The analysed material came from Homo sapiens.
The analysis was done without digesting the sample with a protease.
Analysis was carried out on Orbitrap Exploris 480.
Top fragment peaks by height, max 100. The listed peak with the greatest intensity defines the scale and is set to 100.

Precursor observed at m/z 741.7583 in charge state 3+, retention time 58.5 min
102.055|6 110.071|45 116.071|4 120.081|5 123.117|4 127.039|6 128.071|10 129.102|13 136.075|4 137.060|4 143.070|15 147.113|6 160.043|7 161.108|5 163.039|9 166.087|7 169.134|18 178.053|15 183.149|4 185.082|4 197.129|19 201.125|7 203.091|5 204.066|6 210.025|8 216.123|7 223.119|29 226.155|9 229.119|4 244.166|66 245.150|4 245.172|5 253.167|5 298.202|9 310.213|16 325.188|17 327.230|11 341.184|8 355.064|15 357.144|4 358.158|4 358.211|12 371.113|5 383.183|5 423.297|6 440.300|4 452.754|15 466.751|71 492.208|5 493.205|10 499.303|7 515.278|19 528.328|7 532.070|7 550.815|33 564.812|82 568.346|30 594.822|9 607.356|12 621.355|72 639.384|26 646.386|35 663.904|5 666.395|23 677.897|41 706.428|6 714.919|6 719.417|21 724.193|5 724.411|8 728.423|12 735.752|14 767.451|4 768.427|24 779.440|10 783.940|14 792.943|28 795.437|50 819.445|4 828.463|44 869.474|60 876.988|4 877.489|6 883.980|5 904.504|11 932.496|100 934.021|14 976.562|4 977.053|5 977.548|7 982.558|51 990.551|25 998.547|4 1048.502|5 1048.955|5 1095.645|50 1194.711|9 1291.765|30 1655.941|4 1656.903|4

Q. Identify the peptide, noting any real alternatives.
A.
  LRVAPEEHPVLLTEAPLNPK, probability 0.99

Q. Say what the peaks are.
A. imm. E at 102.06; imm. H at 110.07; y1-H2O at 129.10; y1 at 147.11; internal PV-CO at 169.13; internal PV at 197.13; y2-H2O at 226.16; y2 at 244.17; b2-NH3 at 253.17; internal PVL at 310.21; b6-NH3 2+ at 325.19; y3-NH3 at 341.18; y3 at 358.21; internal PVLL at 423.30; b4 at 440.30; b8 2+ at 466.75; internal PEEH at 493.21; b9 2+ at 515.28; b10 2+ at 564.81; y5 at 568.35; b11 2+ at 621.36; y6 at 639.38; y12 2+ at 646.39; b6 at 666.40; b12 2+ at 677.90; y13 2+ at 714.92; b13-H2O 2+ at 719.42; b13 2+ at 728.42; p-H2O 3+ at 735.75; y7 at 768.43; y14 2+ at 779.44; b14-H2O 2+ at 783.94; b14 2+ at 792.94; b7 at 795.44; b15 2+ at 828.46; y8 at 869.47; b16 2+ at 876.99; b16 2+ 13C at 877.49; a8 at 904.50; b8 at 932.50; y9 at 982.56; b18 2+ at 990.55; y10 at 1095.65; y11 at 1194.71; y12 at 1291.77

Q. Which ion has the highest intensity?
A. m/z 932.496 is assigned as b8, that is, the first 8 residues (LRVAPEEH), charge 1+.